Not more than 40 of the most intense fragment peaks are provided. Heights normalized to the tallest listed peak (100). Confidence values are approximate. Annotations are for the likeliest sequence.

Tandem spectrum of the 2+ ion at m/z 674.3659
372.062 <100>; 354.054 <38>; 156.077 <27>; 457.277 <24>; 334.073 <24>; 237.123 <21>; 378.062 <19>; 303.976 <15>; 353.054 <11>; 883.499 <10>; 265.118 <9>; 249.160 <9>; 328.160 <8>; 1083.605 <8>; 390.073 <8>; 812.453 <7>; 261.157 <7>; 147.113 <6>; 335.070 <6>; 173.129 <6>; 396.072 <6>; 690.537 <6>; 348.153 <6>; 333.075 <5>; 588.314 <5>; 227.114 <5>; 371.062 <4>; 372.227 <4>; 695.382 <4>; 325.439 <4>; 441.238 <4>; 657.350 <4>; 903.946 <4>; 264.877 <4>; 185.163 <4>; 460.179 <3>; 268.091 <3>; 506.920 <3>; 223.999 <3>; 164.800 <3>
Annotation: y1 +K = 147.113, y2 +N = 261.157, y4 +PV = 457.277, y7 +NQL = 812.453, y8 +A = 883.499, y10 +TV = 1083.605, b2 +TY = 265.118, b3-H2O = 348.153, a2 = 237.123
Sequences that fit:
1. TYTVANQLPVNK [0.99]
Chemical formula: C60H98N16O19 | Monoisotopic mass: 1346.7194 Da | Error: -1.6 ppm | Backbone bonds with an ion: 6 of 11 | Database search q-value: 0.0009 | Species: Danio rerio

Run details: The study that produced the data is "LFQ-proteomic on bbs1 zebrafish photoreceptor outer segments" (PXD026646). The sample originates from Danio rerio. Enzymatic digestion was performed using trypsin. For these measurements the instrument was Q Exactive HF and fragmentation was done by HCD.